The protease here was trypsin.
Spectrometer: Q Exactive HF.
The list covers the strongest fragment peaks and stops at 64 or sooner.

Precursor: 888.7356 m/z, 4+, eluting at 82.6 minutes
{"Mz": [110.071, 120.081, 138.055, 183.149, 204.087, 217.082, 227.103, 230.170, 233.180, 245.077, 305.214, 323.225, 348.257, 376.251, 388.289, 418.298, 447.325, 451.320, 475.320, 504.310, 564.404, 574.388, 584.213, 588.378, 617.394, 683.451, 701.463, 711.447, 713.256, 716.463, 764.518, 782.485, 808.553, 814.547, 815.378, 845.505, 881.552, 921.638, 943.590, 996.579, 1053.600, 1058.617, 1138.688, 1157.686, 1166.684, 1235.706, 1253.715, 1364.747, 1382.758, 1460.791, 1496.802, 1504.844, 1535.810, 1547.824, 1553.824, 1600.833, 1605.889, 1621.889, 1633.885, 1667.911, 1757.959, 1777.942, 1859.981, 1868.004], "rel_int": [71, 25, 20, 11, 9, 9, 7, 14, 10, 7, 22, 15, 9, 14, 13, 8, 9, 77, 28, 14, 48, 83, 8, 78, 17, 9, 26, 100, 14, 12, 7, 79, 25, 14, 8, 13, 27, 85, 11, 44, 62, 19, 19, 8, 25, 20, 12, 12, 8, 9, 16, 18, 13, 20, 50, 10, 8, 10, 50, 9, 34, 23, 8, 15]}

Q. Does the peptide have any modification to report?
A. Yes, modified as follows: a TMTpro tag on the N-terminus and a TMTpro tag on K28.

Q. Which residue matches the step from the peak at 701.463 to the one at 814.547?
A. The distance between the peaks is 113.084, which fits the residue mass of leucine or isoleucine (L/I), 113.084.

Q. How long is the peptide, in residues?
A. A total of 28 residues.

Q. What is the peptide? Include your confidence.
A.
- (+304.21)-AVVHAVDGLSENGIQPLSSSEVDELIHK(+304.21) [99%]

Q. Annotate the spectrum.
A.
451.320  y1
588.378  y2
701.463  y3
814.547  y4
943.590  y5
1058.617  y6
1157.686  y7
1460.791  y10
1547.824  y11
1757.959  y13
376.251  b1
475.320  b2
574.388  b3
711.447  b4
782.485  b5
881.552  b6
996.579  b7
1053.600  b8
1166.684  b9
1253.715  b10
1382.758  b11
1496.802  b12
1553.824  b13
683.451  y3-H2O
1868.004  y14-H2O
1235.706  b10-H2O
1364.747  b11-H2O
1535.810  b13-H2O
1777.942  b15-NH3
348.257  a1
447.325  a2
1138.688  a9
217.082  int(SE)
245.077  int(DE)
110.071  imm. H
305.214  tag ion

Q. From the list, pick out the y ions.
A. y1, y2, y3, y4, y5, y6, y7, y10, y11 and y13.

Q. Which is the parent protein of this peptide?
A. Paralemmin-1 (Palm, A6K8X0), residues 166 to 193.

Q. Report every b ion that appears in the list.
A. b1, b2, b3, b4, b5, b6, b7, b8, b9, b10, b11, b12 and b13.